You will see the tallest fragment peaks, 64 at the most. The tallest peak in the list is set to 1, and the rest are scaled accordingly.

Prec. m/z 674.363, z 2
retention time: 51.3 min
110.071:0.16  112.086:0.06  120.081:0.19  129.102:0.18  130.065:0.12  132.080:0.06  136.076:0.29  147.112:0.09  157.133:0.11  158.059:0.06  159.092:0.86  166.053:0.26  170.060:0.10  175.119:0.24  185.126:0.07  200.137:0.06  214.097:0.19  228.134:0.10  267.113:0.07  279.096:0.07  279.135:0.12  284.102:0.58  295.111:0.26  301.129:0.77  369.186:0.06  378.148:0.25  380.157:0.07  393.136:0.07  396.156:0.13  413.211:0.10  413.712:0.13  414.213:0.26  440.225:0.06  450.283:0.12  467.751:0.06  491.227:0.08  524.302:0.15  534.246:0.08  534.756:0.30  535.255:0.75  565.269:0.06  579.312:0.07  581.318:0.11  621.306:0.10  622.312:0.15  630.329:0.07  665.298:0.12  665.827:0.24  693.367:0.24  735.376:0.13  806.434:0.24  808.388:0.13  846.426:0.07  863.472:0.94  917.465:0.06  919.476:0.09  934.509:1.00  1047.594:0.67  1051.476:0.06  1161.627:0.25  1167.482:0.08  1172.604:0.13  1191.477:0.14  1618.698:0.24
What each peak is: 147.112 [y1], 450.283 [y3], 693.367 [y5], 863.472 [y7], 934.509 [y8], 1047.594 [y9], 524.302 [y9^2+], 1161.627 [y10], 581.318 [y10^2+], 301.129 [b2], 414.213 [b3], 129.102 [y1-H2O], 284.102 [b2-NH3], 157.133 [internal-LA-CO], 185.126 [internal-LA], 200.137 [internal-NL-CO], 228.134 [internal-NL], 112.086 [immonium R-NH3], 120.081 [immonium F], 159.092 [immonium W]
Possible peptides:
  WNLAGLNEFRK	confident
Modifications: none; Calculated mass: 1346.7095 Da; Bond coverage: 7 of 10; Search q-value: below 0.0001; Stretches of unproven order: G5-L6, N7-E8, F9-R10

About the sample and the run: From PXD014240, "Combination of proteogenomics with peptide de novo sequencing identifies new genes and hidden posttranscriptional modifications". The sample is from Sordaria macrospora. Recorded for this sample: strain: R19027 (wild type); genotype: wild type; genome: PRJNA391581; material: mycelium; time: 7 days; medium: BMM liquid medium; method: trypsin digestion, pH 8. For digestion, trypsin was used.